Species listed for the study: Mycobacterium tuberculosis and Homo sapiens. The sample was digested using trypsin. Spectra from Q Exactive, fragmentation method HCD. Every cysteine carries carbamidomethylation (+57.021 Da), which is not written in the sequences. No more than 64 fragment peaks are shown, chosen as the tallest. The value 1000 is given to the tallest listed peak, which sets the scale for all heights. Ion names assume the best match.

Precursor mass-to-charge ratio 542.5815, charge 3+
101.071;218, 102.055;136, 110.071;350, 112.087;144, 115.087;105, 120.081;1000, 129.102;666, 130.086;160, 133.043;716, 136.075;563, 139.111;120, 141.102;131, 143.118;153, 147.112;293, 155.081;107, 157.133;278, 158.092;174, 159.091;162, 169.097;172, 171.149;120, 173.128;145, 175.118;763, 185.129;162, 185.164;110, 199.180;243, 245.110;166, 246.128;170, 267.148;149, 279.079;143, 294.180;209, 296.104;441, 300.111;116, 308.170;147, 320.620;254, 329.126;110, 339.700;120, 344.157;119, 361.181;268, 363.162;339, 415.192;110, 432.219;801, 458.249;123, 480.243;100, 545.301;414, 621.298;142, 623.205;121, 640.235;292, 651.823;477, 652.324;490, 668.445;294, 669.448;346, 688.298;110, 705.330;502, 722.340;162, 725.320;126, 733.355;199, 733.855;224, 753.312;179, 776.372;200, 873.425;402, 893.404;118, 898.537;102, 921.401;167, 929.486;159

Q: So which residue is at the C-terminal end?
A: The residue is arginine (R).

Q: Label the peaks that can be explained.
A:
y1: 175.118
y3: 361.181
y4: 432.219
y5: 545.301
y6: 705.330
y7: 776.372
y8: 873.425
y11++: 651.823
y12++: 733.355
b4: 640.235
b4++: 320.620
b5: 753.312
b7: 921.401
y1-NH3: 158.092
y3-NH3: 344.157
y4-NH3: 415.192
y6-NH3: 688.298
b4-NH3: 623.205
a1: 133.043
a2: 296.104
a5: 725.320
a7: 893.404
int(PA-CO): 141.102
int(IA-CO): 157.133
int(PA): 169.097
int(IA): 185.129
int(PAC): 329.126
E immonium: 102.055
R-NH3 immonium: 112.087
Y immonium: 136.075
y11++ 13C: 652.324
y12++ 13C: 733.855

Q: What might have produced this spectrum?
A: CYCRIPACIAGER
Est. probability: 99%

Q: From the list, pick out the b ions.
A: b4, b5 and b7.

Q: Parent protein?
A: Neutrophil defensin 3 (DEFA3, P59666, Homo sapiens), residues 66 to 78 (shared; other genes: 1).

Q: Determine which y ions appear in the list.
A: y1, y3, y4, y5, y6, y7, y8, y11 and y12.

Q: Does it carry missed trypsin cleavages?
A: 1 found, after R4.